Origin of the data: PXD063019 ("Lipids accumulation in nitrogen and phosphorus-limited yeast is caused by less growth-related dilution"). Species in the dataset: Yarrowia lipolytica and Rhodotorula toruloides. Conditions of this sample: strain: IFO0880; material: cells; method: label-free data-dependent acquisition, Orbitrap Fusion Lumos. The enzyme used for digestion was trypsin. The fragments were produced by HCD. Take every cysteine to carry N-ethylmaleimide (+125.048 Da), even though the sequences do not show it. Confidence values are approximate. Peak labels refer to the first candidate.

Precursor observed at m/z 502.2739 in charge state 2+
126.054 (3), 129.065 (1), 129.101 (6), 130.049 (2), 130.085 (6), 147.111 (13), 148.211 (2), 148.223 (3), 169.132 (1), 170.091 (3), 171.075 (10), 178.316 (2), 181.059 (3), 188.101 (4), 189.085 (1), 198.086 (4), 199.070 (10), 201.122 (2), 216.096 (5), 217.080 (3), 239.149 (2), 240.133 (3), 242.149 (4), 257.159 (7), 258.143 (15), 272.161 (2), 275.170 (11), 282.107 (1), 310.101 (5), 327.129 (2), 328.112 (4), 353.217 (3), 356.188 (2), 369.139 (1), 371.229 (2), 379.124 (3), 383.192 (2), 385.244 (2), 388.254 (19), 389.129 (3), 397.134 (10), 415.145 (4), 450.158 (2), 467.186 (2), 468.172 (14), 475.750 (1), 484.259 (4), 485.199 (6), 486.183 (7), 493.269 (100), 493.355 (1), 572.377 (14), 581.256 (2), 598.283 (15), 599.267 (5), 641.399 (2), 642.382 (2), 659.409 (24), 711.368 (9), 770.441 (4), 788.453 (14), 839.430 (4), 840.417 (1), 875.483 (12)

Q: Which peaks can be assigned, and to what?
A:
- 129.101: y1-H2O
- 130.085: y1-NH3
- 147.111: y1
- 188.101: a2
- 189.085: SE-CO internal
- 198.086: b2-H2O
- 199.070: b2-NH3
- 216.096: b2
- 217.080: SE internal
- 242.149: LQ internal
- 257.159: y2-H2O
- 258.143: y2-NH3
- 272.161: SAL internal
- 275.170: y2
- 327.129: b3-H2O
- 328.112: b3-NH3
- 371.229: y3-NH3
- 385.244: SALL internal
- 388.254: y3
- 415.145: b4-NH3
- 485.199: b5-H2O
- 486.183: b5-NH3
- 493.269: prec-H2O++
- 572.377: y5
- 598.283: b6-H2O
- 599.267: b6-NH3
- 641.399: y6-H2O
- 642.382: y6-NH3
- 659.409: y6
- 711.368: b7-H2O
- 770.441: y7-H2O
- 788.453: y7
- 839.430: b8-H2O
- 840.417: b8-NH3
- 875.483: y8

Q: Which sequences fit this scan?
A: QSESALLQK
Reliability: 0.99
Not ruled out: none close

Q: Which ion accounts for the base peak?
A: mz=493.269; ion=prec-H2O++; description=the whole peptide after loss of water

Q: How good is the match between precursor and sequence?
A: The calculated m/z is 502.2746, so the error is -1.3 ppm.